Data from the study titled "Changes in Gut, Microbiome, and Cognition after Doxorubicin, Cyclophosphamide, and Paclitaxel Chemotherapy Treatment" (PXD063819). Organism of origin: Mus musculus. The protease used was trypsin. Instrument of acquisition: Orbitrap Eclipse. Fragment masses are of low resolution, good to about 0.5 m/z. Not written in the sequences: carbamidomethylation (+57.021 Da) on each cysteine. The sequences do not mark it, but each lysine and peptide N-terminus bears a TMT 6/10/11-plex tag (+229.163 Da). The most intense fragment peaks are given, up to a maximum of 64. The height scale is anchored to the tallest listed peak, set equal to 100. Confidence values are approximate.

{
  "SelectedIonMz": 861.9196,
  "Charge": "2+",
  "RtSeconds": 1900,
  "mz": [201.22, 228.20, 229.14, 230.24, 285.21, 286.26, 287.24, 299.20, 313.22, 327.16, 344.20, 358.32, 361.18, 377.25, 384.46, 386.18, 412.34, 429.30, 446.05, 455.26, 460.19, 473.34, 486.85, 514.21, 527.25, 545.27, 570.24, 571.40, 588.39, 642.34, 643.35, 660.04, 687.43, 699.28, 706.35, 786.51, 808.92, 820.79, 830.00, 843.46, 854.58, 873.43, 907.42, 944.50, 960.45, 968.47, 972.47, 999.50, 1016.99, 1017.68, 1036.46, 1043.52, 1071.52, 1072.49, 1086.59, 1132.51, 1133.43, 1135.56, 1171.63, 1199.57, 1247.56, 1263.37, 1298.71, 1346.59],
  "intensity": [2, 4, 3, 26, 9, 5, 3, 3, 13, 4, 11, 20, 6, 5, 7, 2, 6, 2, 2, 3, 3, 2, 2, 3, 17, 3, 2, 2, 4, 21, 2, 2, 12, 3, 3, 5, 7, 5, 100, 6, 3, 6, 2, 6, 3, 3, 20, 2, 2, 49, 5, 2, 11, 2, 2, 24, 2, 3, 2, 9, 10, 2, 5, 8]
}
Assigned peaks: 361.18 y2 +WR | 460.19 y3 +V | 588.39 y4 +Q | 687.43 y5 +V | 873.43 y7 +GE | 960.45 y8 +S | 1017.68 y9 +G | 1132.51 y10 +D | 1247.56 y11 +D | 1346.59 y12 +V | 377.25 b1 +M[Oxidation] | 706.35 b4 +VDD | 907.42 b7 +GSG | 1036.46 b8 +E | 1135.56 b9 +V | 344.20 y2-NH3 | 570.24 y4-H2O | 999.50 y9-H2O | 1133.43 y10 13C
Shortlist:
1. M[Oxidation]VDDGSGEVQVWR 99%
Modified residues: oxidation on M1; Calculated mass: 1721.8246 Da; Explained intensity: 30%; Protein match: Villin-1 (Vil1, Q62468); Species: Mus musculus; Neutral mass: 1721.825 Da